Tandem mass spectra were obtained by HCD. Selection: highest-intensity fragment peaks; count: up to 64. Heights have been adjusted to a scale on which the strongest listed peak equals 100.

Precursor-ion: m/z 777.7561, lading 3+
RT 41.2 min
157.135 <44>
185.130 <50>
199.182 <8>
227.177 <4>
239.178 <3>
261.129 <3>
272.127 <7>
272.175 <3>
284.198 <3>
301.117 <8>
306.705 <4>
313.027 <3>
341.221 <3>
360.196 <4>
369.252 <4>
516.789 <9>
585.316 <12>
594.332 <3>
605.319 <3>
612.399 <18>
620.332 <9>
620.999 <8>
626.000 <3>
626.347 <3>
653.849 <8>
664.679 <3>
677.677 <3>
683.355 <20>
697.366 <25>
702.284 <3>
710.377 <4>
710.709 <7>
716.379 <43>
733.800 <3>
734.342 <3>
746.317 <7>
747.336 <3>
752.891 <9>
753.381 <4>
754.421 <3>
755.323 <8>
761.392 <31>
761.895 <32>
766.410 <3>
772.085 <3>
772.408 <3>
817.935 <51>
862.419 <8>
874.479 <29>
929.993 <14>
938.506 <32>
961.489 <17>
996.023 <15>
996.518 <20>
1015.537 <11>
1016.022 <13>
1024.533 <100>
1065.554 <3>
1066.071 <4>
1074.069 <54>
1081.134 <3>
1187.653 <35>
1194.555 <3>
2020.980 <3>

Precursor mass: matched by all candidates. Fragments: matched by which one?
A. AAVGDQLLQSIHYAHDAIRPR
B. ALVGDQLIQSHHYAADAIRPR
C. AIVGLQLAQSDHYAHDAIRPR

B

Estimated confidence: almost certain
Explained peaks: y18++ (1024.533); y19++ (1074.069); y14++ (817.935); b2 (185.130); a2 (157.135); y19+++ (716.379); y13++ isotope (761.895); y16++ (938.506); y13++ (761.392); y15++ (874.479); y12++ (697.366); y17++ isotope (996.518); y18+++ (683.355); y5 (612.399); y17++ (996.023); y16-NH3++ (929.993); y18-NH3++ (1016.022); y10++ (585.316); y9-NH3 (1015.537); y13-NH3++ (752.891); y9++ (516.789); int. LI-CO (199.182); y11++ (653.849); int. GDQ (301.117); int. VGD (272.127); int. LI (227.177); y5++ (306.705); b3 (284.198); precursor-NH3+++ (772.085); y19-NH3++ (1065.554); y2 (272.175); b4 (341.221)